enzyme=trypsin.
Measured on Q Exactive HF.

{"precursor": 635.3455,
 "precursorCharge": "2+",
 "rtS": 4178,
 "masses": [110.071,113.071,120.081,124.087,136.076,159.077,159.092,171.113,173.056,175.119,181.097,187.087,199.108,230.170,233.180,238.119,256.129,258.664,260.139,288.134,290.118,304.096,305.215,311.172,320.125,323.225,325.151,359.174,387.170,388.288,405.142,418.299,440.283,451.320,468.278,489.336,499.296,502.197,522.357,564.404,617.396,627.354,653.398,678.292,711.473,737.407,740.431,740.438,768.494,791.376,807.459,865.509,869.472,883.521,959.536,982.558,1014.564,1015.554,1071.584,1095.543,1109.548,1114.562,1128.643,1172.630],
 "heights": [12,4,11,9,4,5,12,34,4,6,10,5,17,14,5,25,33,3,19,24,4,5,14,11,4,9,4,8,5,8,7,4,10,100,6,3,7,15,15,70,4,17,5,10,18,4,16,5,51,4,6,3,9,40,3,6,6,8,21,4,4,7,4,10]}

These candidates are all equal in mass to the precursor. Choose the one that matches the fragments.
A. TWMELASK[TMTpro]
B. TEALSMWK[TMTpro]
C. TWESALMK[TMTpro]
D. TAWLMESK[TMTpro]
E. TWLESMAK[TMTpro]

E, TWLESMAK[TMTpro]. The b and y ion matches total 3 for A, 1 for B, 3 for C, 2 for D and 7 for E.

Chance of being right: 0.99
Peak assignments: {"Imm-W": 159.092, "a2": 260.139, "b2": 288.134, "int(SMA)": 290.118, "intact tag": 305.215, "y1": 451.320, "y2": 522.357, "y3": 653.398, "y4": 740.431, "y5": 869.472, "y6": 982.558}